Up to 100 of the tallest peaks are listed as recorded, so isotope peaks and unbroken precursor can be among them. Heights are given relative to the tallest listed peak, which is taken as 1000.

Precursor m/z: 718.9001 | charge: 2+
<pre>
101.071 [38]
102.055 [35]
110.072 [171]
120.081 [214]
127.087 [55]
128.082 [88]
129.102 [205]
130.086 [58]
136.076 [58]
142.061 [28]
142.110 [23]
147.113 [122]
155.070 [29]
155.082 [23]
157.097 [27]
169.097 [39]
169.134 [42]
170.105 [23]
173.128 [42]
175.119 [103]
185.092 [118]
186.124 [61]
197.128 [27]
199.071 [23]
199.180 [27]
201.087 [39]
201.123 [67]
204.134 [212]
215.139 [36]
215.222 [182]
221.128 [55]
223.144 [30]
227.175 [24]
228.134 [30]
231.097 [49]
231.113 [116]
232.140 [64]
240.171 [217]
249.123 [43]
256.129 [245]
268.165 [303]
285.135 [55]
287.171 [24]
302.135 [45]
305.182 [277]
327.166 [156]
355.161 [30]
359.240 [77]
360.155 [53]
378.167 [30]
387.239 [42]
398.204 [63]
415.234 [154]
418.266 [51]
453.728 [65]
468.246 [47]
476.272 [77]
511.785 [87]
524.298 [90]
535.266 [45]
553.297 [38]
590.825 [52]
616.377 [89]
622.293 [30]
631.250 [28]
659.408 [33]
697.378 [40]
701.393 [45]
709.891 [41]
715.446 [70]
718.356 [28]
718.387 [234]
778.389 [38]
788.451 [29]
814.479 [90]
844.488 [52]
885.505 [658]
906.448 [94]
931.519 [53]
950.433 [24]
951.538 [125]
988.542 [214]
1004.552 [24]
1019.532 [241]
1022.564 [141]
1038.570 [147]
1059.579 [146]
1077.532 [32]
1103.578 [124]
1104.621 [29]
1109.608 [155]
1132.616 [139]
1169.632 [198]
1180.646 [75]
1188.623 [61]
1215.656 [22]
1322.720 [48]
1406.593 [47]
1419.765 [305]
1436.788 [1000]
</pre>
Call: [Delta:H(2)C(2)]-QLFHPEQLITGK
Confidence: weak, 45%
Runners-up: [Delta:H(2)C(2)]-QIFHPEQLITGK [weak, 45%]
These differ only by I and L, which have the same mass.
Peak annotations (top candidate): {"101.071": "imm. Q", "102.055": "imm. E", "110.072": "imm. H", "120.081": "imm. F", "127.087": "a1", "129.102": "y1-18", "130.086": "y1-17", "147.113": "y1", "155.082": "b1", "186.124": "y2-18", "204.134": "y2", "240.171": "a2", "268.165": "b2", "287.171": "y3-18", "305.182": "y3", "355.161": "int. PEQ", "387.239": "a3", "398.204": "b3-17", "415.234": "b3", "418.266": "y4", "453.728": "b7(2+)", "468.246": "int. PEQL", "511.785": "y9(2+)", "535.266": "b4-17", "659.408": "y6", "709.891": "prec-18(2+)", "778.389": "b6", "788.451": "y7", "885.505": "y8", "906.448": "b7", "1004.552": "y9-18", "1019.532": "b8", "1022.564": "y9", "1104.621": "a9", "1132.616": "b9", "1169.632": "y10", "1215.656": "b10-18", "1436.788": "prec"}

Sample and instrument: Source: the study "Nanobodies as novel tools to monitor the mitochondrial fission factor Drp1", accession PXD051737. Sample organism: Homo sapiens. Sample conditions: strain: HEK293; material: cell lysate pull-down (bound fraction); extract: nanotrap immunoprecipitation. Digested with trypsin. Instrument of acquisition: Q Exactive HF. Fragments with a clear isotope pattern were recalculated as singly charged ions.